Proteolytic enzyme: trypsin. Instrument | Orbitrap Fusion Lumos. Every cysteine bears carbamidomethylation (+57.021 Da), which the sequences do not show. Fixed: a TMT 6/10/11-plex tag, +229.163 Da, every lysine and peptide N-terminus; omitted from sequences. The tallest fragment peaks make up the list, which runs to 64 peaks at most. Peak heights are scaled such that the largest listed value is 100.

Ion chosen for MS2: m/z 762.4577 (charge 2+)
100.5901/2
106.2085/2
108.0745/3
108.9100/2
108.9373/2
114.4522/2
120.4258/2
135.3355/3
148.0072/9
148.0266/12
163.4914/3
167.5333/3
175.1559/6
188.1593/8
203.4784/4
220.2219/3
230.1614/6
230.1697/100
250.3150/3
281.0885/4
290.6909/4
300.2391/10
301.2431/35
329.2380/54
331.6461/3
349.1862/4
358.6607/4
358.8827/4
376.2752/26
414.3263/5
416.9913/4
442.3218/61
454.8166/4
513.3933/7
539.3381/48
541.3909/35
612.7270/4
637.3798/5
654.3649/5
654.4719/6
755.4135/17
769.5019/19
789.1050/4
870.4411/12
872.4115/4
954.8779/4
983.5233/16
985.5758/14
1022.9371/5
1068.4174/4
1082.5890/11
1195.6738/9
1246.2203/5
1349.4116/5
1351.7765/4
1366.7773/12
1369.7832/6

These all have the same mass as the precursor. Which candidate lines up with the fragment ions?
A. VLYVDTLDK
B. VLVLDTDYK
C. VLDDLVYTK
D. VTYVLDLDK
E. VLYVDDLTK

B
Matched b and y ions stand at 5 for A, 14 for B, 5 for C, 3 for D and 5 for E.

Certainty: firm, 99%
Peaks accounted for:
- 230.1697: cleaved tag
- 301.2431: a1
- 329.2380: b1
- 376.2752: y1
- 414.3263: a2
- 442.3218: b2
- 513.3933: a3
- 539.3381: y2
- 541.3909: b3
- 654.3649: y3
- 654.4719: b4
- 755.4135: y4
- 769.5019: b5
- 870.4411: y5
- 983.5233: y6
- 985.5758: b7
- 1082.5890: y7
- 1195.6738: y8